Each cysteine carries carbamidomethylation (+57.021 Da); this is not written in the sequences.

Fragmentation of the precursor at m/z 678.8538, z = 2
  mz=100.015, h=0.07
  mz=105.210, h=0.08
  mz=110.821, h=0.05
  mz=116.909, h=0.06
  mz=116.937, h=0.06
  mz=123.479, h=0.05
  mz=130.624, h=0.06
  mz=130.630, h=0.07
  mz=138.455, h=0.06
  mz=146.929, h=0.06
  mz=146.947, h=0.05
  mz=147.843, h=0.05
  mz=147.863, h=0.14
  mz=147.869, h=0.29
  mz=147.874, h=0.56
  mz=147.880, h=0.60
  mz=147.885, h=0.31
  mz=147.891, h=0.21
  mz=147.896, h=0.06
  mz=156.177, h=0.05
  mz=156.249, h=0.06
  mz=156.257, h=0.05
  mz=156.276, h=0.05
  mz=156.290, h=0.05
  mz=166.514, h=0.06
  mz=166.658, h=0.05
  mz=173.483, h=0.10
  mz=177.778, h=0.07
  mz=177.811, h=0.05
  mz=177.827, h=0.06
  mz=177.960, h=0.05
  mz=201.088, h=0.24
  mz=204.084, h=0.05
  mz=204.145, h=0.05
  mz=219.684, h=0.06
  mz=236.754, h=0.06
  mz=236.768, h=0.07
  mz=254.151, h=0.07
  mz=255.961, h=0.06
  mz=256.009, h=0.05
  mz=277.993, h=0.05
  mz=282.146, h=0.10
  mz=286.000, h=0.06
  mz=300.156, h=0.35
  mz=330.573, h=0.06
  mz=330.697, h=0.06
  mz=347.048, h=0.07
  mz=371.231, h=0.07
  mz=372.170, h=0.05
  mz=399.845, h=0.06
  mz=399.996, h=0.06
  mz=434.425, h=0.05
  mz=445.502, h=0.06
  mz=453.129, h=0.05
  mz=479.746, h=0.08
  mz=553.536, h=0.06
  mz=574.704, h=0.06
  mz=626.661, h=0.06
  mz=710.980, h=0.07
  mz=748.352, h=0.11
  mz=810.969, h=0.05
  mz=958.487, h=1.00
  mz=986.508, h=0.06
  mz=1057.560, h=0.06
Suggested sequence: EAVVPLGEGN(deam)GSVK
ID confidence: 0.40
Peak identities: y8 (748.352), y10 (958.487), y10++ (479.746), y11 (1057.560), b2 (201.088), b3 (300.156), b3-H2O (282.146)

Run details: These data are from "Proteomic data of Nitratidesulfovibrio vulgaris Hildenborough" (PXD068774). Organism(s): Nitratidesulfovibrio vulgaris str. Hildenborough. Conditions of this sample: strain: Hildenborough DSM 644; material: whole cell pellet; treatment: no sulfamethoxazole; dose: 0 µM; medium: hydrogen, acetate, sulfate; time: day 31, late stationary phase; extract: tryptic digest of crude extract. The proteins were cleaved with trypsin. Fragment spectra were generated by HCD and measured on Orbitrap Fusion.